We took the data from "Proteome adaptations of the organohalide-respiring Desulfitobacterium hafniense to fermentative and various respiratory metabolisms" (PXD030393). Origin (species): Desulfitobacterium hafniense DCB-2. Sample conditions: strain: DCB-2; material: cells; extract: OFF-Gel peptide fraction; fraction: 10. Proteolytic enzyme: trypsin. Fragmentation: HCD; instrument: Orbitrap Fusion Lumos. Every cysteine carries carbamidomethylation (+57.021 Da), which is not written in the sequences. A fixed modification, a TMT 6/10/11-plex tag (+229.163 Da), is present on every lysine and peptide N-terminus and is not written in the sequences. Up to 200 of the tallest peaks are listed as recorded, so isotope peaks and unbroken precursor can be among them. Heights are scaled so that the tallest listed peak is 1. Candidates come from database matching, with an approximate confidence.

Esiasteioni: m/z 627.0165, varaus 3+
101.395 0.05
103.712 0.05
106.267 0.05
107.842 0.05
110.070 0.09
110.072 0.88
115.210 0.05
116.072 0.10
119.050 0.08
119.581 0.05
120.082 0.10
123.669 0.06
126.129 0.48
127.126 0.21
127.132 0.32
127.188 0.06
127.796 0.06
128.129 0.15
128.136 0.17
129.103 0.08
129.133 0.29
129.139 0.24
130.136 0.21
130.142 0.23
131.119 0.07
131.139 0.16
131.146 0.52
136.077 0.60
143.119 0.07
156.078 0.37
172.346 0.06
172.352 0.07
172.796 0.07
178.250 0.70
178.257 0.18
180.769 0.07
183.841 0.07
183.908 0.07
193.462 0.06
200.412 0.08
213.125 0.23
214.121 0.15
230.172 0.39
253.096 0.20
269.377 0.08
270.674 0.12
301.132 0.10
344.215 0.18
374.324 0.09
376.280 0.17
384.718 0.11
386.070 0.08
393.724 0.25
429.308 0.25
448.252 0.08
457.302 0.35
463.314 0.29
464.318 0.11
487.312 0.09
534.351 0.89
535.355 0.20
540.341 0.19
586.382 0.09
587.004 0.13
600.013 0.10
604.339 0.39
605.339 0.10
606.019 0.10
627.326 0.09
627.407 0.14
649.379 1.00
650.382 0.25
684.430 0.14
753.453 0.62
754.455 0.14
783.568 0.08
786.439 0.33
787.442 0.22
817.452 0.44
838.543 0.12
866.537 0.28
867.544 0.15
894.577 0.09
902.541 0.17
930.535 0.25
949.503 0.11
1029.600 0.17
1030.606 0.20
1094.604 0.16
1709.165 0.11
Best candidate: NIM[+15.9949]VNIYHN[+0.9840]ASK
Confidence: 0.99
Elemental formula: C77[13C]8H137N19[15N]2O24S
Calculated mass: 1878.0075 Da
Mass error: +10.7 ppm
Share of listed intensity explained: 72%
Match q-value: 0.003
Species: Desulfitobacterium hafniense
Precursor neutral mass: 1878.028 Da
Residues the ladder does not order: V4-N5
Annotated peaks:
m/z 649.379: y4
m/z 534.351: y3
m/z 110.072: Imm-H
m/z 753.453: b5-CH4SO
m/z 136.077: Imm-Y
m/z 131.146: reporter ion
m/z 126.129: reporter ion
m/z 817.452: b5
m/z 230.172: intact tag
m/z 604.339: b3
m/z 457.302: b2
m/z 786.439: y5
m/z 127.132: reporter ion
m/z 463.314: y2
m/z 129.133: reporter ion
m/z 866.537: b6-CH4SO
m/z 393.724: y5(2+)
m/z 429.308: a2
m/z 650.382: y4 13C
m/z 930.535: b6
m/z 129.139: reporter ion
m/z 130.142: reporter ion
m/z 787.442: y5 13C
m/z 130.136: reporter ion
m/z 127.126: reporter ion
m/z 253.096: HN[+0.9840] internal
m/z 535.355: y3 13C
m/z 1030.606: b7-CH4SO 13C
m/z 540.341: b3-CH4SO
m/z 344.215: b1
m/z 902.541: a6
m/z 1029.600: b7-CH4SO
m/z 128.136: reporter ion
m/z 376.280: y1
m/z 131.139: reporter ion
m/z 128.129: reporter ion
m/z 214.121: VN internal
m/z 867.544: b6-CH4SO 13C
m/z 754.455: b5-CH4SO 13C
m/z 949.503: y6
m/z 464.318: y2 13C
m/z 384.718: y5-H2O(2+)
m/z 301.132: YH internal
m/z 605.339: b3 13C